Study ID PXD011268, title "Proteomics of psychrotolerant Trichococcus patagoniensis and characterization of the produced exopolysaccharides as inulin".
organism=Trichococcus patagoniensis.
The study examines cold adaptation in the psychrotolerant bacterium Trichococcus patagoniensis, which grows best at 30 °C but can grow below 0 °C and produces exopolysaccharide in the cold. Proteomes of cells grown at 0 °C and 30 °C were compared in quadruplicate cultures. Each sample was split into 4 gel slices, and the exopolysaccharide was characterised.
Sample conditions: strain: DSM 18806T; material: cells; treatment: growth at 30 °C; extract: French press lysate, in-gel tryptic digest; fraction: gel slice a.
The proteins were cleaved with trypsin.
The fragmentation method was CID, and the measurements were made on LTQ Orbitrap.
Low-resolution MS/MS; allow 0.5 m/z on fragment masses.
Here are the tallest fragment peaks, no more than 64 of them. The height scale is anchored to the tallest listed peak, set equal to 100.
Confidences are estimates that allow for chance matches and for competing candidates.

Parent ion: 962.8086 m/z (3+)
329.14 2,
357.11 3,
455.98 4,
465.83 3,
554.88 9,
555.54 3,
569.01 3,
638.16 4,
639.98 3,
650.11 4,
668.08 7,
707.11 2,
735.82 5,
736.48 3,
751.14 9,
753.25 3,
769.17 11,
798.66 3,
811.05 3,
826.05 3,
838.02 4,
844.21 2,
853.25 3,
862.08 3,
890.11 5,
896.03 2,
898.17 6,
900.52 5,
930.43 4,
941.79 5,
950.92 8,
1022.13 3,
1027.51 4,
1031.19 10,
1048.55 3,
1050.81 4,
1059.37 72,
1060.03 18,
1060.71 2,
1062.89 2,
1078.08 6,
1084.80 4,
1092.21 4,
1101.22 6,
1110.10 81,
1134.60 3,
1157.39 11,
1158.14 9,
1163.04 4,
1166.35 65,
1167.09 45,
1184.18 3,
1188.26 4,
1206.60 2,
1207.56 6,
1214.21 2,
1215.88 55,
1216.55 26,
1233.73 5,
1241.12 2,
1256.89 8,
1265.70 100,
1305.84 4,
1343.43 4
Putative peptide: AEGVVVLTGM(+15.99)NTEVGHIANM(+15.99)LQNAEEK
Probability: 0.99
PTMs: oxidation on M10 and oxidation on M20 | Chemical formula: C120H200N34O44S2 | Precursor error: +4.9 ppm | Bonds covered: 11 of 26 | Protein: P-type Ca(2+) transporter (C8U37_10563, A0A2T5IMW7) | Position in protein: 210-236 | Taxon: Trichococcus patagoniensis | Measured neutral mass: 2885.404 Da
Assignments: 1265.70 (y23++), 1110.10 (y20++), 1059.37 (y19++), 1166.35 (y21++), 1215.88 (y22++), 769.17 (b8), 1157.39 (y21-H2O++), 1031.19 (y18++), 751.14 (b8-H2O), 554.88 (b6), 668.08 (b7), 735.82 (y13++), 1092.21 (y9), 455.98 (b5), 1084.80 (b21++), 1343.43 (y25++), 1188.26 (b12), 357.11 (b4)